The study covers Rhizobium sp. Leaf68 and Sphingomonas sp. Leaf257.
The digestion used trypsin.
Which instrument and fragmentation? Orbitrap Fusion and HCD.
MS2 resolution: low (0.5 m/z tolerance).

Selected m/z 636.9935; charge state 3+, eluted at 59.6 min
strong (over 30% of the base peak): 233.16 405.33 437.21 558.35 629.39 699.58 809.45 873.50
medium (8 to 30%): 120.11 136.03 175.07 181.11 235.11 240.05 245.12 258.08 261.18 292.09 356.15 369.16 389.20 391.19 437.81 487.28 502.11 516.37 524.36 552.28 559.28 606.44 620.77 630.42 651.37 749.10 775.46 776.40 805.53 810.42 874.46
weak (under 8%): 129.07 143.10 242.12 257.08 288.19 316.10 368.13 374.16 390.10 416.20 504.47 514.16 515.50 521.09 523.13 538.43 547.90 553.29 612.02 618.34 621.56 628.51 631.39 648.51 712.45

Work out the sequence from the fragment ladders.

The neutral mass calculated from the precursor m/z 636.9935 and charge 3+ is 1907.959 Da.

y-ion series, C-terminus onward, starting at 19.018 (water plus a proton):
y1 175.07: +156.05 = R
y2 288.19: +113.12 = L/I
y3 416.20: +128.01 = K/Q
y4 487.28: +71.08 = A
y5 558.35: +71.07 = A
y6 629.39: +71.04 = A
y7 776.40: +147.01 = perhaps F, or M(+15.99)
y8 873.50: +97.10 = P
Intact peptide (MH+) less the final y ion: 1035.47 = an unassigned stretch

We read the b series from the N-terminus, starting from a proton (1.007):
b2 261.18: +260.17 = a gap, perhaps E + M, or F + L/I, or L/I + M(+15.99), or P + Y
b3 389.20: +128.02 = K/Q
b4 552.28: +163.08 = Y
b5 651.37: +99.09 = V

Between the cleavages of b 651.37 and y 873.50, by the precursor mass: 385.10 = an unassigned stretch

Sequence with mass gaps: [260.17](K/Q)YV[385.10]P[147.01]AAA(K/Q)LR. Each L may be isoleucine.

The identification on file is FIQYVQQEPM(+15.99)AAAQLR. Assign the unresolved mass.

FI weighs 260.152, for the gap of 260.17.
QQE weighs 385.160, for the gap of 385.10.
M(+15.99) weighs 147.035, for the gap of 147.01.
Total: 1907.956 Da calculated, 1907.959 Da from the precursor.

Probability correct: 99%
Peak labels:
- 120.11: F immonium
- 136.03: Y immonium
- 175.07: y1
- 233.16: a2
- 261.18: b2
- 288.19: y2
- 389.20: b3
- 390.10: b3 isotope
- 416.20: y3
- 437.21: y8++
- 487.28: y4
- 502.11: y9++
- 552.28: b4
- 553.29: b4 isotope
- 558.35: y5
- 559.28: y5 isotope
- 629.39: y6
- 630.42: y6 isotope
- 651.37: b5
- 776.40: y7
- 873.50: y8
- 874.46: y8 isotope